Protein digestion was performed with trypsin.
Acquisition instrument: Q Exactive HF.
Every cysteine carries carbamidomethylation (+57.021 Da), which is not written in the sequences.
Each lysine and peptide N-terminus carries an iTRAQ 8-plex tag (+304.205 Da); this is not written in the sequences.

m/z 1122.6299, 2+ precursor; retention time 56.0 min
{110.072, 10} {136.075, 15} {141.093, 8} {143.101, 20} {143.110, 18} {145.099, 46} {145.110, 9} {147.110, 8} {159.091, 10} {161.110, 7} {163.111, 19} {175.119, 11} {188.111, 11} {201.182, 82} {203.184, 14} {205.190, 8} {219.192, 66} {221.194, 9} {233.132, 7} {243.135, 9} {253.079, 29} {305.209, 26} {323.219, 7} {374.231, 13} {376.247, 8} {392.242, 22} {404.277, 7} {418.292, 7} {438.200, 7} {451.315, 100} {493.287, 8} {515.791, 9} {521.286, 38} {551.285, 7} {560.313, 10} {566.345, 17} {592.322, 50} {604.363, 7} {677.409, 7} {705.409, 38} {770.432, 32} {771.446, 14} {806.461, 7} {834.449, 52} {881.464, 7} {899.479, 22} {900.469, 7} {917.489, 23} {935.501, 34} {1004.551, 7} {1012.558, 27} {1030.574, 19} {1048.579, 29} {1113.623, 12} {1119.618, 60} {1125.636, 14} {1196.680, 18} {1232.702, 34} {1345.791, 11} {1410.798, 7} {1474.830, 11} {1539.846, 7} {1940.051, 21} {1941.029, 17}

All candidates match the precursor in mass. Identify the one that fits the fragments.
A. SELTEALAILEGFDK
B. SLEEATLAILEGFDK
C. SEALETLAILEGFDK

The answer is C. Matched b and y fragment ions: 15 for A, 16 for B and 20 for C.

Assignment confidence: 0.99
Annotation: 451.315 (y(1)+), 566.345 (y(2)+), 770.432 (y(4)+), 899.479 (y(5)+), 1012.558 (y(6)+), 1125.636 (y(7)+), 1196.680 (y(8)+), 1410.798 (y(10)+), 1539.846 (y(11)+), 392.242 (b(1)+), 521.286 (b(2)+), 592.322 (b(3)+), 705.409 (b(4)+), 834.449 (b(5)+), 935.501 (b(6)+), 1048.579 (b(7)+), 1119.618 (b(8)+), 1232.702 (b(9)+), 1345.791 (b(10)+), 1474.830 (b(11)+), 881.464 (y(5)-H2O+), 917.489 (b(6)-H2O+), 1030.574 (b(7)-H2O+), 493.287 (a(2)+), 677.409 (a(4)+), 1113.623 (parent-H2O++), 243.135 (internal LE)